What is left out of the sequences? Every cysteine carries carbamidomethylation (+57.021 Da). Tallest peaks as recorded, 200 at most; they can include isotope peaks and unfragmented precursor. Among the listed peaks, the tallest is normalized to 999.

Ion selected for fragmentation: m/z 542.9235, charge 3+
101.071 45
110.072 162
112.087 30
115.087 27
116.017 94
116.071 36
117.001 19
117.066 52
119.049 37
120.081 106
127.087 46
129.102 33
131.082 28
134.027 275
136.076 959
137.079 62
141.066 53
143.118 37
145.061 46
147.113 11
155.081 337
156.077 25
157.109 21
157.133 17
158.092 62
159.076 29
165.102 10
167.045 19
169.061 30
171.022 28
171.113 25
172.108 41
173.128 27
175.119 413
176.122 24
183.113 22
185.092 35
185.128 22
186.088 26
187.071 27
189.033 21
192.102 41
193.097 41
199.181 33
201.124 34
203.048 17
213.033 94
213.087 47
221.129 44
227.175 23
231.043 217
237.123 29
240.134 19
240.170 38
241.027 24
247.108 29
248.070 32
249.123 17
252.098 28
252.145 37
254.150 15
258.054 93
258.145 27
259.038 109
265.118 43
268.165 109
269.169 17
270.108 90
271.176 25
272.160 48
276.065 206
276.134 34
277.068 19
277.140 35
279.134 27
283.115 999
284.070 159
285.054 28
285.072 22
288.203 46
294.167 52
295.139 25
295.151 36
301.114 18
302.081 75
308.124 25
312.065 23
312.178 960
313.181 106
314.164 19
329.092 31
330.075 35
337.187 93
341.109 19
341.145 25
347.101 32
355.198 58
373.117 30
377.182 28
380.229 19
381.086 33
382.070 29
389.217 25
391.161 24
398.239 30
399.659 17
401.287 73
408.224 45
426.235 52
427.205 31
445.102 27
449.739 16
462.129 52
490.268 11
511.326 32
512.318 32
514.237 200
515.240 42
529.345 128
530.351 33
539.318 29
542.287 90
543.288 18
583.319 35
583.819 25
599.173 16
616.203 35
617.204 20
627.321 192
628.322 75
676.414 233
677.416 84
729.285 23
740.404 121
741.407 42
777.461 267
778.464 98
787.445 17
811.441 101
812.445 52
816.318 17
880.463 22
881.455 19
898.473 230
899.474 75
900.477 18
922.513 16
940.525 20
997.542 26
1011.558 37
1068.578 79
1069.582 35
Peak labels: 110.072 imm(H); 112.087 imm(R-NH3); 157.109 y1-H2O; 158.092 y1-NH3; 175.119 y1; 176.122 y1 isotope; 240.134 int. GLS-H2O; 248.070 a2; 254.150 int. LSA-H2O; 258.054 b2-H2O; 258.145 int. GLS; 259.038 b2-NH3; 268.165 int. PGL; 269.169 int. PGL isotope; 270.108 int. DPG; 272.160 int. LSA; 276.065 b2; 277.068 b2 isotope; 294.167 y2-H2O; 295.151 y2-NH3; 312.178 y2; 313.181 y2 isotope; 314.164 y5^2+; 329.092 b3-H2O; 330.075 b3-NH3; 341.145 int. ADPG; 347.101 b3; 355.198 int. PGLS; 426.235 int. PGLSA; 427.205 y3; 445.102 b4-NH3; 449.739 y8^2+; 462.129 b4; 514.237 y4; 515.240 y4 isotope; 539.318 int. PGLSAL; 583.319 y11^2+; 583.819 y11^2+ isotope; 599.173 b6-NH3; 616.203 b6; 617.204 b6 isotope; 627.321 y5; 628.322 y5 isotope; 729.285 b7; 740.404 y6; 741.407 y6 isotope; 811.441 y7; 812.445 y7 isotope; 816.318 b8; 880.463 y8-H2O; 881.455 y8-NH3; 898.473 y8; 899.474 y8 isotope; 900.477 y8 2nd isotope; 1011.558 y9; 1068.578 y10; 1069.582 y10 isotope
Likeliest peptide: CN[Deamidated]ADPGLSALLSDHR (99%)
Modified residues: deamidation on N2 | Precursor mass error: +1.2 ppm | Bonds covered: 13 of 14 | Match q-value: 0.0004 | Residues the ladder does not order: C1-N2

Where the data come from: Sampled organism(s): Rattus norvegicus. Scent marks, urine or clitoral gland extracts diluted in 25 mM ammonium bicarbonate, in-solution trypsin digestion; nanoLC C18 (50 cm) 3-40% acetonitrile gradient, Q Exactive or Q Exactive HF, DDA top-10 HCD, label-free quantification. Conditions of this sample: method: nanoLC-MS/MS, data-dependent acquisition, label-free. Proteolysis was carried out with trypsin.